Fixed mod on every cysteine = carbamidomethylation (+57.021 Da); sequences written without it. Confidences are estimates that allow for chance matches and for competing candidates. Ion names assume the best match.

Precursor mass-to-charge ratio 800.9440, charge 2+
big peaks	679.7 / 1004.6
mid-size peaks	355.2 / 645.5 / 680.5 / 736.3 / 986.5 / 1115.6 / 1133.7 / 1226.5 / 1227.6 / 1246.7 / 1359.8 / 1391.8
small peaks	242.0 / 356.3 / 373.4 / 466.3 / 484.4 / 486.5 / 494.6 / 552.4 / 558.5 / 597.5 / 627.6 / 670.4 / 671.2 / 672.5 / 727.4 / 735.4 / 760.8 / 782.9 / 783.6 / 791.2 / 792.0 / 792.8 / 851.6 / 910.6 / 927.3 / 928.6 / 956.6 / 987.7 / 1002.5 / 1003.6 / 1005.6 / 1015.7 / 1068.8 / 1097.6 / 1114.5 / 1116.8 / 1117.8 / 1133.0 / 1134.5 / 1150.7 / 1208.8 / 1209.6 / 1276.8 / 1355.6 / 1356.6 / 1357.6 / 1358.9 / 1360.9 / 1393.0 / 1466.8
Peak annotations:
645.5 → y5
1004.6 → y8 +PFD
1133.7 → y9 +E
1246.7 → y10 +L
1359.8 → y11 +L
355.2 → b3 +LQL
597.5 → b5 +LE
956.6 → b8 +PFD
1276.8 → b10 +K(+6.02)W
1391.8 → b11 +D
986.5 → y8-H2O
1115.6 → y9-H2O
928.6 → a8
356.3 → b3 M+1
987.7 → y8-H2O M+1
1005.6 → y8 M+1
1116.8 → y9-H2O M+1
1134.5 → y9 M+1
1360.9 → y11 M+1
1393.0 → b11 M+1
Possible identities:
1. LQLLEPFDK(+6.02)WDGK(+6.02) [0.99]
Elemental formula: C63[13C]12H113N17O21
Error: +2.2 ppm
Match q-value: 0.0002
Protein: Aconitate hydratase, mitochondrial (Aco2, Q99KI0)
Protein positions: 565-577
Observed mass: 1599.873 Da
Order not shown by the fragments: L1-Q2, P6-D8, K9-W10, G12-K13

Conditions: Sample species: Mus musculus. Sample conditions: strain: TtT/GF; material: cultured cells; silac mix: vehicle (light) and TGFβ (heavy); fraction: fraction 5. Digestion: trypsin. The measurements were made on LTQ Orbitrap. MS2 resolution: low (0.5 m/z tolerance).